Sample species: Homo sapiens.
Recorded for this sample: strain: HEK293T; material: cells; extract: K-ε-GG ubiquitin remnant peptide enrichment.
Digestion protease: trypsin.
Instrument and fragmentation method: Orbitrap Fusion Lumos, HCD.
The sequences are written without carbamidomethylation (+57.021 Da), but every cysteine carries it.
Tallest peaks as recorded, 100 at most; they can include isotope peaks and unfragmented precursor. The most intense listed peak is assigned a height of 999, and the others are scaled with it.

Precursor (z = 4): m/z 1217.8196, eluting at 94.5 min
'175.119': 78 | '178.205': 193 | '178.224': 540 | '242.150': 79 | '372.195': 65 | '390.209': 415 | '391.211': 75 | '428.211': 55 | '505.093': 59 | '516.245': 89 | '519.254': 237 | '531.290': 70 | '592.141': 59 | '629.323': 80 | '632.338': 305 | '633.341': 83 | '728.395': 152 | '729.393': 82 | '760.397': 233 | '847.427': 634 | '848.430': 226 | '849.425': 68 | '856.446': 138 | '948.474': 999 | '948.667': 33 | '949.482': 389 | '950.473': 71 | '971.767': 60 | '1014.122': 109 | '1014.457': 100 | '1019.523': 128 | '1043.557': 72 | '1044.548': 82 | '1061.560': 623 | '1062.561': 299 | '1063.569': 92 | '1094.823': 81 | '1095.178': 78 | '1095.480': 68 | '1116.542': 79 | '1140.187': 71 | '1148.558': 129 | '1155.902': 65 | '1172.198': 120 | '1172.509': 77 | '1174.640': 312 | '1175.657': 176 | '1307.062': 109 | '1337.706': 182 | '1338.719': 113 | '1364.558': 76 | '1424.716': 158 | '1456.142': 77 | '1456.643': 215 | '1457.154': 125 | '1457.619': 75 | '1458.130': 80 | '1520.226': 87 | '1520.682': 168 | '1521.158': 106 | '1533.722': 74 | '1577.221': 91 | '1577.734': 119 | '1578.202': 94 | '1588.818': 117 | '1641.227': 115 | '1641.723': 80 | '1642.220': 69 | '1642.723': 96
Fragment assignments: y1 +R (175.119), y3 +SQ (390.209), y4 +E (519.254), y5 +L (632.338), y6 +Q (760.397), y7 +S (847.427), y8 +T (948.474), y9 +L (1061.560), y9^2 (531.290), y10 +L (1174.640), y11 +Y (1337.706), b4 (516.245), b5 +I (629.323), b6 +V (728.395), b7 +Q (856.446), b8 +Y (1019.523), b9 +E (1148.558), b23^2 (1456.142), b26^2 +QLE (1641.227), y3-H2O (372.195), y9-H2O (1043.557), y9-NH3 (1044.548), int. LQ (242.150), int. DALQ (428.211), y3 13C (391.211), y5 13C (633.341), b6 13C (729.393), y7 13C (848.430), y7 13C2 (849.425), y8 13C (949.482), y9 13C (1062.561), y9 13C2 (1063.569), y11 13C (1338.719), b23^2 13C (1456.643), b23^2 13C2 (1457.154), b26^2 13C (1641.723), b26^2 13C2 (1642.220), b26^2 13C3 (1642.723)
Peptide candidates:
  TDGK(gg)IVQYECEGDTCQEEK(gg)IDALQLEYSYLLTSQLESQR (85%)
PTMs: a diglycine remnant of ubiquitin on K4 and a diglycine remnant of ubiquitin on K19
Calculated mass: 4867.2440 Da
Precursor mass error: +1.1 ppm
Share of listed intensity explained: 68%
Backbone bonds with an ion: 18 of 38
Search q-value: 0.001
Protein match: BRCA1-associated protein (BRAP, Q7Z569)
Location: 382-420
Species: Homo sapiens
Measured neutral mass: 4867.249 Da
Stretches of unproven order: T1-K4, C10-L23, Q24-E26, Y27-S28, S37-Q38